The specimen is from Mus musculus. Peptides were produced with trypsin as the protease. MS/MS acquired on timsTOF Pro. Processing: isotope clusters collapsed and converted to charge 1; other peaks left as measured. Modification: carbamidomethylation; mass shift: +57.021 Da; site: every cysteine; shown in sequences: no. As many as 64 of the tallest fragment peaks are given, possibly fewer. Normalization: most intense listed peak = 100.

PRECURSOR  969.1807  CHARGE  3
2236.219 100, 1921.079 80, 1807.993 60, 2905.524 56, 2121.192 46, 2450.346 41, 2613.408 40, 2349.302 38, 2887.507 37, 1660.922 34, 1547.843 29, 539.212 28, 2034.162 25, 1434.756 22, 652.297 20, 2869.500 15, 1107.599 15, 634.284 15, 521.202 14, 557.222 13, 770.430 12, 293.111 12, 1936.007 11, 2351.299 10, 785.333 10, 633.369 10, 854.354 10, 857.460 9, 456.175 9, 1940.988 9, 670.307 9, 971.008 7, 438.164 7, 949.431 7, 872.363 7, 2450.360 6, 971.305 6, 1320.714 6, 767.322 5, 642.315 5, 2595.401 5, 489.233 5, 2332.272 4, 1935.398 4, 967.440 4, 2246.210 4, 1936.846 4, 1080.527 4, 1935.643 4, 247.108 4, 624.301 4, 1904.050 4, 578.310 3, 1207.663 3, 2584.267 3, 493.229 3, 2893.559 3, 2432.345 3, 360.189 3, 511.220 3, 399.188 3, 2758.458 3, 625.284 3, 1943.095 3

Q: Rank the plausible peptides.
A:
#1 EYYTLDSILFLLNNVHLSHPVYVR: 0.99

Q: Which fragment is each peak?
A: 633.369 y(5) | 770.430 y(6) | 857.460 y(7) | 1107.599 y(9) | 1320.714 y(11) | 1434.756 y(12) | 1547.843 y(13) | 1660.922 y(14) | 1807.993 y(15) | 1921.079 y(16) | 2034.162 y(17) | 2121.192 y(18) | 2236.219 y(19) | 2349.302 y(20) | 2450.360 y(21) | 2613.408 y(22) | 293.111 b(2) | 456.175 b(3) | 557.222 b(4) | 670.307 b(5) | 785.333 b(6) | 872.363 b(7) | 1904.050 y(16)-NH3 | 2332.272 y(20)-NH3 | 2432.345 y(21)-H2O | 2595.401 y(22)-H2O | 2758.458 y(23)-H2O | 438.164 b(3)-H2O | 539.212 b(4)-H2O | 652.297 b(5)-H2O | 767.322 b(6)-H2O | 854.354 b(7)-H2O | 967.440 b(8)-H2O | 1080.527 b(9)-H2O | 642.315 a(5) | 2905.524 prec | 360.189 PVY internal | 493.229 YTLD internal

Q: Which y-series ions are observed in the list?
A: y5, y6, y7, y9, y11, y12, y13, y14, y15, y16, y17, y18, y19, y20, y21 and y22.